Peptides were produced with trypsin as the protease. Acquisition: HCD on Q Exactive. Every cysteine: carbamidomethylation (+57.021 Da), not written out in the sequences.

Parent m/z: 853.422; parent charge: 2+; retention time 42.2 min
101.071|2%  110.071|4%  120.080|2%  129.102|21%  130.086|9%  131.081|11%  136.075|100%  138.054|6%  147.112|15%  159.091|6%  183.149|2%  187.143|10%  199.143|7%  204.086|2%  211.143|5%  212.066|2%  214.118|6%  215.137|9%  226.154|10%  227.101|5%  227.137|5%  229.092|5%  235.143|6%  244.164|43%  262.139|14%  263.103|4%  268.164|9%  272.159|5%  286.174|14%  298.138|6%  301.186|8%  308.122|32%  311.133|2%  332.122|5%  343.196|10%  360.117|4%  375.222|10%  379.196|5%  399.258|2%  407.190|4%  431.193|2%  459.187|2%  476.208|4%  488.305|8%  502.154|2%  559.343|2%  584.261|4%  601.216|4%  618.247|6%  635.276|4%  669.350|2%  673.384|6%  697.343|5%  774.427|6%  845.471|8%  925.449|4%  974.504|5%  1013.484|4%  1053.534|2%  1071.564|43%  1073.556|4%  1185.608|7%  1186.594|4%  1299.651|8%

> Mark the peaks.
147.112 [y1], 262.139 [y2], 375.222 [y3], 488.305 [y4], 559.343 [y5], 673.384 [y6], 774.427 [y7], 845.471 [y8], 974.504 [y9], 1071.564 [y10], 1185.608 [y11], 1299.651 [y12], 308.122 [b3], 407.190 [b4], 635.276 [b6], 129.102 [y1-H2O], 130.086 [y1-NH3], 618.247 [b6-NH3], 379.196 [a4], 214.118 [int VN], 227.101 [int PE], 229.092 [int NN], 298.138 [int PEA], 584.261 [int PEATNA], 136.075 [immonium Y]

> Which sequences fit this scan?
SGYVNNPEATNALIDK [secure]

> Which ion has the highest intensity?
It is immonium Y at m/z 136.075: the immonium ion of tyrosine.

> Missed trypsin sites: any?
Zero.